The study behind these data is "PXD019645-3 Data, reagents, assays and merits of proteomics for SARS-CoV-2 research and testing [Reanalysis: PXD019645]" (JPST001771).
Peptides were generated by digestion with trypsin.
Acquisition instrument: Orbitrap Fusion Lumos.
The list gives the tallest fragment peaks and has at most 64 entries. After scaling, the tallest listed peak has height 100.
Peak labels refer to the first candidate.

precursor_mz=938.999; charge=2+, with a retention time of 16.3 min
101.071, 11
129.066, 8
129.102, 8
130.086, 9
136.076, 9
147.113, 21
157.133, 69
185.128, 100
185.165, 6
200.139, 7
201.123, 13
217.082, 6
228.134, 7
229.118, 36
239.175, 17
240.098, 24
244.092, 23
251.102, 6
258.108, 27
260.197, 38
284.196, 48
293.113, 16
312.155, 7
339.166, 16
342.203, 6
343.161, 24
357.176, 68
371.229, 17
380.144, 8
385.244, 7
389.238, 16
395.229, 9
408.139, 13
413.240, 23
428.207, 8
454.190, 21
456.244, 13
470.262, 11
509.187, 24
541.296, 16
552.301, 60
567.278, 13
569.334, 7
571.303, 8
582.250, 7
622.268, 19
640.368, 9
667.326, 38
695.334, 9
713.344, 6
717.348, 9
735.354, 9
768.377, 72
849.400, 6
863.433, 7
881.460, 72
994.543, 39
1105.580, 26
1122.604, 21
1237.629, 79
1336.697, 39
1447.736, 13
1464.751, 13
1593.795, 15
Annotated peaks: 147.113 (y1 +K) | 260.197 (y2 +I) | 389.238 (y3 +E) | 552.301 (y4 +Y) | 667.326 (y5 +D) | 768.377 (y6 +T) | 881.460 (y7 +L) | 994.543 (y8 +L) | 1122.604 (y9 +Q) | 1237.629 (y10 +D) | 1336.697 (y11 +V) | 1464.751 (y12 +Q) | 1593.795 (y13 +E) | 185.128 (b2 +AL) | 284.196 (b3 +V) | 413.240 (b4 +E) | 541.296 (b5 +Q) | 640.368 (b6 +V) | 129.102 (y1-H2O) | 130.086 (y1-NH3) | 371.229 (y3-H2O) | 1105.580 (y9-NH3) | 1447.736 (y12-NH3) | 395.229 (b4-H2O) | 157.133 (a2) | 385.244 (a4) | 200.139 (int QV-CO) | 201.123 (int VE-CO) | 217.082 (int TD) | 228.134 (int QV) | 229.118 (int VE) | 240.098 (int EQ-H2O) | 244.092 (int DQ) | 258.108 (int EQ) | 293.113 (int YE) | 339.166 (int VEQ-H2O) | 342.203 (int LVE) | 343.161 (int QVD) | 357.176 (int VEQ) | 380.144 (int TDY) | 408.139 (int DYE) | 456.244 (int VEQV) | 470.262 (int LVEQ) | 509.187 (int TDYE) | 101.071 (Q immonium) | 136.076 (Y immonium)
Top hit: ALVEQVDQLLTDYEIK, probability 0.99
Elemental formula: C84H137N19O29
Monoisotopic mass: 1875.9830 Da
Matched intensity: 88%
Bond coverage: 14 of 15
Measured neutral mass: 1875.983 Da
Residues the ladder does not order: A1-L2